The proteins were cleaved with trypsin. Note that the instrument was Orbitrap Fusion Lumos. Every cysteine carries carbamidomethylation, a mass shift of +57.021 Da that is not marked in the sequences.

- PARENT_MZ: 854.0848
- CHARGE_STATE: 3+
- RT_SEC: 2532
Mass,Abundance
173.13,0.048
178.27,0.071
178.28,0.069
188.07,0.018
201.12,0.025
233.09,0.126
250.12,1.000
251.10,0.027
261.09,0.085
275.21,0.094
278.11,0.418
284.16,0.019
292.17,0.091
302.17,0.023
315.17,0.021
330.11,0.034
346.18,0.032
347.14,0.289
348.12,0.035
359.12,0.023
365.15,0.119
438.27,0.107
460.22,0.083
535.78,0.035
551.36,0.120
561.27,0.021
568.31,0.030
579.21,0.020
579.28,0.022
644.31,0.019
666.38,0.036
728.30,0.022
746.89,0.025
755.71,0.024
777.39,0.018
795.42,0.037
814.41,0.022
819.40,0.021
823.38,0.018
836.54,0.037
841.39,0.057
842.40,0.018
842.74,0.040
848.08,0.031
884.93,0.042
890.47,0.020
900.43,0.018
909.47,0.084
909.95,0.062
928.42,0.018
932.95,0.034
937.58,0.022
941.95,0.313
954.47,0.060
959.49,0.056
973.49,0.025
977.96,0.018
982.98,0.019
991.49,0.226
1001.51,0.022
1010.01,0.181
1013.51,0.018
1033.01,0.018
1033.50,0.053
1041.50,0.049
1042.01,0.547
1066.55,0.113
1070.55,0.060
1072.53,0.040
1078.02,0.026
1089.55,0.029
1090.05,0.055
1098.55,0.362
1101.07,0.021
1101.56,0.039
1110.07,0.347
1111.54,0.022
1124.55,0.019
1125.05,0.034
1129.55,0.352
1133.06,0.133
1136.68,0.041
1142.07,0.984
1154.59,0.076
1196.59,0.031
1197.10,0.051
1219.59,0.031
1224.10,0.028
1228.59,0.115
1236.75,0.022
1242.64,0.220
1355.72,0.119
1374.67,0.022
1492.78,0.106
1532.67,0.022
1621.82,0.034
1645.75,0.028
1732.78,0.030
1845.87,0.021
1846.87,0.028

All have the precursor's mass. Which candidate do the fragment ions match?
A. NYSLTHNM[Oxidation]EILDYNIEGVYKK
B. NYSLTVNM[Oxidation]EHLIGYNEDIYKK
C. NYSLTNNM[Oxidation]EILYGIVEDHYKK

B = NYSLTVNM[Oxidation]EHLIGYNEDIYKK. b and y ions matched in the spectrum: 9 for A, 22 for B and 10 for C.

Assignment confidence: secure, 99%
Peak identities: [(275.21, "y2"), (438.27, "y3"), (551.36, "y4"), (666.38, "y5"), (795.42, "y6"), (909.47, "y7"), (1072.53, "y8"), (1129.55, "y9"), (1242.64, "y10"), (1355.72, "y11"), (1492.78, "y12"), (746.89, "y12^2"), (1621.82, "y13"), (884.93, "y14^2"), (941.95, "y15^2"), (991.49, "y16^2"), (1042.01, "y17^2"), (1098.55, "y18^2"), (1142.07, "y19^2"), (278.11, "b2"), (365.15, "b3"), (579.28, "b5"), (1111.54, "y9-H2O"), (909.95, "y15-CH4SO^2"), (932.95, "y15-H2O^2"), (959.49, "y16-CH4SO^2"), (982.98, "y16-NH3^2"), (1010.01, "y17-CH4SO^2"), (1033.01, "y17-H2O^2"), (1033.50, "y17-NH3^2"), (1066.55, "y18-CH4SO^2"), (1089.55, "y18-H2O^2"), (1090.05, "y18-NH3^2"), (1110.07, "y19-CH4SO^2"), (1133.06, "y19-H2O^2"), (261.09, "b2-NH3"), (347.14, "b3-H2O"), (348.12, "b3-NH3"), (460.22, "b4-H2O"), (561.27, "b5-H2O"), (250.12, "a2"), (848.08, "parent-H2O^3"), (173.13, "int(SL-CO)"), (201.12, "int(SL)"), (233.09, "int(YS-H2O)"), (251.10, "int(YS)"), (284.16, "int(SLT-H2O)"), (292.17, "int(YK)"), (302.17, "int(SLT)"), (315.17, "int(TVN)"), (359.12, "int(NED)")]